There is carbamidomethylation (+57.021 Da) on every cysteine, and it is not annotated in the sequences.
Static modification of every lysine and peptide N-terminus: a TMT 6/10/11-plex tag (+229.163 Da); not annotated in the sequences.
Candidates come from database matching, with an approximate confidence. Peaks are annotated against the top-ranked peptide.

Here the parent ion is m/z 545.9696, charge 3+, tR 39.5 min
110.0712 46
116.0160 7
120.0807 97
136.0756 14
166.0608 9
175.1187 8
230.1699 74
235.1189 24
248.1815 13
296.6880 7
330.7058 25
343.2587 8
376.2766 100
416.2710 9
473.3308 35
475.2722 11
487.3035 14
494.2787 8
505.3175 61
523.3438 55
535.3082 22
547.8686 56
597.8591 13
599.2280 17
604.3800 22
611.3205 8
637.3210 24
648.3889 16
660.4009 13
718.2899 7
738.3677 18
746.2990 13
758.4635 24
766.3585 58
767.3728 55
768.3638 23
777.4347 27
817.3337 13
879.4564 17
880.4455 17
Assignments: 376.2766 is y1 | 523.3438 is y2 | 660.4009 is y3 | 330.7058 is y3++ | 637.3210 is b3 | 766.3585 is b4 | 879.4564 is b5 | 738.3677 is a4 | 110.0712 is immonium H | 120.0807 is immonium F | 230.1699 is whole tag
Best hit: MFEELPHFK (high, 98%)
Calculated monoisotopic mass: 1634.8896 Da
Precursor error: -1.6 ppm
Intensity explained: 48%
Bond coverage: 6 of 8
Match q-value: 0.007
Protein: Chordin-like protein 1 (CHRDL1, Q9BU40)
Position in protein: 398-406
Order not shown by the fragments: M1-E3

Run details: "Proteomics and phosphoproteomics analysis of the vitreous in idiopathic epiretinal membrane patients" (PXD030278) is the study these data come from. The material is from Homo sapiens. Vitreous lysed with protease and phosphatase inhibitors, acetone-precipitated, trypsin-digested, TMT-labelled, high-pH RP fractionated into 9 fractions, IMAC phosphopeptide enrichment; nanoLC-MS/MS on Orbitrap Exploris 480 with FAIMS, DDA HCD. Sample conditions: material: vitreous humor. Digested with trypsin. Fragment spectra were generated by HCD and measured on Orbitrap Exploris 480.